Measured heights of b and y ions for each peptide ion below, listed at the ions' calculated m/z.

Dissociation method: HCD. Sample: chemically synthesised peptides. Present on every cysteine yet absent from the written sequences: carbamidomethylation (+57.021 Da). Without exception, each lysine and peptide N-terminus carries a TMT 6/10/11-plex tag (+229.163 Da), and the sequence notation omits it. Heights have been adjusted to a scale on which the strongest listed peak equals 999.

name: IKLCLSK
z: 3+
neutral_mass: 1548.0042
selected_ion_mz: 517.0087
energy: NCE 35
data:
  343.254: 430  # b1
  350.760: 549  # b2^2
  376.276: 340  # y1
  407.302: 410  # b3^2
  463.308: 779  # y2
  487.317: 939  # b4^2
  543.859: 350  # b5^2
  576.392: 549  # y3
  587.375: 250  # b6^2
  603.886: 999  # y6^2
  700.512: 80  # b2
  736.422: 599  # y4
  813.596: 60  # b3
  849.507: 440  # y5
  973.627: 70  # b4
  1086.711: 60  # b5
  1173.743: 20  # b6
  1206.764: 30  # y6

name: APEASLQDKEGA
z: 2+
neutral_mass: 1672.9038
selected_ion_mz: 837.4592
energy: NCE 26
data:
  301.207: 999  # b1
  527.303: 160  # b3
  598.340: 100  # b4
  633.377: 559  # y4
  685.372: 50  # b5
  687.359: 470  # y11^2
  699.903: 140  # b9^2
  748.404: 80  # y5
  764.425: 450  # b10^2
  792.935: 110  # b11^2
  798.456: 70  # b6
  876.462: 70  # y6
  926.514: 50  # b7
  989.547: 40  # y7
  1041.541: 320  # b8
  1076.578: 60  # y8
  1147.616: 90  # y9
  1373.711: 330  # y11

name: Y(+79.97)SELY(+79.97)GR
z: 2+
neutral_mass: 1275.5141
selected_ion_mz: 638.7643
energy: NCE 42
data:
  175.119: 789  # y1
  232.140: 420  # y2
  473.200: 350  # b1
  475.170: 220  # y3
  560.232: 220  # b2
  588.254: 330  # y4
  689.274: 999  # b3
  717.297: 30  # y5
  802.359: 500  # b4
  804.329: 280  # y6
  1045.388: 90  # b5

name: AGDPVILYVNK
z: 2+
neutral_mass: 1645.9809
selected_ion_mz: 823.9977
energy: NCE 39
data:
  301.207: 70  # b1
  358.229: 60  # b2
  376.276: 120  # y1
  473.256: 999  # b3
  490.319: 180  # y2
  570.308: 40  # b4
  589.387: 120  # y3
  669.377: 150  # b5
  752.450: 130  # y4
  782.461: 130  # b6
  865.534: 110  # y5
  895.545: 100  # b7
  978.619: 60  # y6
  1058.608: 60  # b8
  1157.677: 40  # b9
  1174.740: 190  # y8
  1289.767: 10  # y9
  1346.788: 10  # y10

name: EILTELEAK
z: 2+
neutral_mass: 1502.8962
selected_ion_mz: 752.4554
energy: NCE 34
data:
  359.213: 999  # b1
  376.276: 759  # y1
  447.313: 739  # y2
  472.297: 899  # b2
  576.355: 470  # y3
  585.381: 639  # b3
  686.429: 370  # b4
  689.440: 609  # y4
  815.471: 829  # b5
  818.482: 360  # y5
  919.530: 789  # y6
  928.555: 390  # b6
  1032.614: 639  # y7
  1057.598: 549  # b7
  1128.635: 260  # b8
  1145.698: 490  # y8

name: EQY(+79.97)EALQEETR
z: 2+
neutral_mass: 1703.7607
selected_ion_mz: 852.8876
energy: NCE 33
data:
  175.119: 380  # y1
  276.167: 999  # y2
  359.213: 549  # b1
  405.209: 380  # y3
  487.271: 240  # b2
  534.252: 210  # y4
  662.310: 260  # y5
  730.301: 120  # b3
  775.394: 140  # y6
  846.432: 300  # y7
  859.344: 330  # b4
  930.381: 420  # b5
  975.474: 80  # y8
  1043.465: 340  # b6
  1171.523: 220  # b7
  1218.504: 90  # y9
  1300.566: 130  # b8
  1346.562: 70  # y10
  1429.609: 180  # b9
  1530.656: 80  # b10

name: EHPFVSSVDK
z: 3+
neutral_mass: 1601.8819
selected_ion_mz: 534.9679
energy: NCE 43
data:
  248.639: 90  # b2^2
  297.166: 100  # b3^2
  359.213: 370  # b1
  370.700: 100  # b4^2
  376.276: 370  # y1
  420.234: 20  # b5^2
  491.303: 230  # y2
  496.272: 999  # b2
  590.371: 70  # y3
  593.324: 20  # b3
  677.403: 70  # y4
  740.393: 30  # b4
  764.435: 140  # y5
  863.504: 30  # y6

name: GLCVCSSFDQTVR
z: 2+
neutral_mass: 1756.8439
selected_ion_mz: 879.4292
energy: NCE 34
data:
  175.119: 400  # y1
  274.187: 60  # y2
  287.192: 270  # b1
  375.235: 50  # y3
  400.276: 260  # b2
  503.294: 999  # y4
  560.306: 340  # b3
  618.321: 40  # y5
  659.375: 270  # b4
  765.389: 40  # y6
  819.405: 170  # b5
  852.421: 60  # y7
  906.438: 100  # b6
  939.453: 90  # y8
  993.469: 130  # b7
  1099.484: 150  # y9
  1140.538: 50  # b8
  1198.552: 80  # y10
  1255.565: 300  # b9
  1358.583: 100  # y11
  1383.623: 30  # b10
  1471.667: 30  # y12
  1484.671: 20  # b11